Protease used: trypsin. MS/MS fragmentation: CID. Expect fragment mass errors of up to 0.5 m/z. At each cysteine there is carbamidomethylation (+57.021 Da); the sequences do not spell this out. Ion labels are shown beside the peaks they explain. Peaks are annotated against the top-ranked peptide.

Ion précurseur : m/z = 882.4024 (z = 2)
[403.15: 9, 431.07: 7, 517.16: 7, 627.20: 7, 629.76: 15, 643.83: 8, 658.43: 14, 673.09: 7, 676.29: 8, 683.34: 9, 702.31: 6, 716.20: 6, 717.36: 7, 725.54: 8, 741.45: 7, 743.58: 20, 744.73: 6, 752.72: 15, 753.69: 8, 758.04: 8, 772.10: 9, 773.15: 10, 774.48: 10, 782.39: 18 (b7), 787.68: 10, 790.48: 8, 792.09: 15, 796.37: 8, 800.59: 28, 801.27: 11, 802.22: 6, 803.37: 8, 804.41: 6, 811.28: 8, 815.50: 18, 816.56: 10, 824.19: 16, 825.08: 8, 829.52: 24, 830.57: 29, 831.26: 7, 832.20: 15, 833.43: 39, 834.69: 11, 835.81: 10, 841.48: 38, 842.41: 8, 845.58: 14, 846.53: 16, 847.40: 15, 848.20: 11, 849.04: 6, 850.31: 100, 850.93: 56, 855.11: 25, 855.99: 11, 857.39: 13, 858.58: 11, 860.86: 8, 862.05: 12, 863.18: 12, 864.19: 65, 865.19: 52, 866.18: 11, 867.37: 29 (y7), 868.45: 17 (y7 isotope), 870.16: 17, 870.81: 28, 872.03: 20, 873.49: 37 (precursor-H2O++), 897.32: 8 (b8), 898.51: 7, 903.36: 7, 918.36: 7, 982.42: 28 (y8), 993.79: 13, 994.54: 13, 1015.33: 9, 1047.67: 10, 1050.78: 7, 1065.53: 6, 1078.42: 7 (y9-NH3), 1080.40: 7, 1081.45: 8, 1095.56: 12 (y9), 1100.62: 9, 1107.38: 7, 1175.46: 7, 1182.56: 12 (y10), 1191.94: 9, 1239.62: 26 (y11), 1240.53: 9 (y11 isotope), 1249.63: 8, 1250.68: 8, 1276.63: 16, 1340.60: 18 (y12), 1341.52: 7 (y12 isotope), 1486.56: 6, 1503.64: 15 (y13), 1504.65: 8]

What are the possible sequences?
1. YPYTGSLDCAM[+15.9949]QTLK	near certain, 99%

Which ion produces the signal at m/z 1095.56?
Ion y9 is the peak at m/z 1095.56: the last 9 residues (LDCAMQTLK), charge 1+.

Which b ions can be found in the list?
b7 and b8.

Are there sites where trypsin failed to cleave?
None present.

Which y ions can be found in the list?
y7, y8, y9, y10, y11, y12 and y13.